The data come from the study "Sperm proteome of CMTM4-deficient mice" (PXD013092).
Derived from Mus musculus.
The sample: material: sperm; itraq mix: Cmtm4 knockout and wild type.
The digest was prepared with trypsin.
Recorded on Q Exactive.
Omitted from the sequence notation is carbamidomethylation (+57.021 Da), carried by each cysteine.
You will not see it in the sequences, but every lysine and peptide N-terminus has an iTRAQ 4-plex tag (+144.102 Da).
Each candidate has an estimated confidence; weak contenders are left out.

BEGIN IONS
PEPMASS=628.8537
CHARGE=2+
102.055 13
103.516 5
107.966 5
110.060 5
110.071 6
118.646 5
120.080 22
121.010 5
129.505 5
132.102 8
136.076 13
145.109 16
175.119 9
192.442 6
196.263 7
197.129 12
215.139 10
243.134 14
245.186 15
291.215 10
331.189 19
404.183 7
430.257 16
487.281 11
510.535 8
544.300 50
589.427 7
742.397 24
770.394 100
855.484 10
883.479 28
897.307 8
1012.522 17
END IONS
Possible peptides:
1. WVGGPEIELI, secure
Chemical formula: C57[13C]3H93N12[15N]O16
Precursor mass error: -0.5 ppm
Intensity explained: 71%
Source protein: T-complex protein 1 subunit epsilon (Cct5, P80316)
Location: 324-333
Organism: Mus musculus
Precursor neutral mass: 1255.693 Da
Peptide ends: one end was not made by the enzyme
Order not shown by the fragments: P5-E6
Peak annotations:
immonium E 102.055
y(1) 132.102
intact tag 145.109
internal EI-CO 215.139
internal EI 243.134
y(2) 245.186
b(1) 331.189
b(2) 430.257
b(3) 487.281
b(4) 544.300
a(6) 742.397
b(6) 770.394
a(7) 855.484
b(7) 883.479
b(8) 1012.522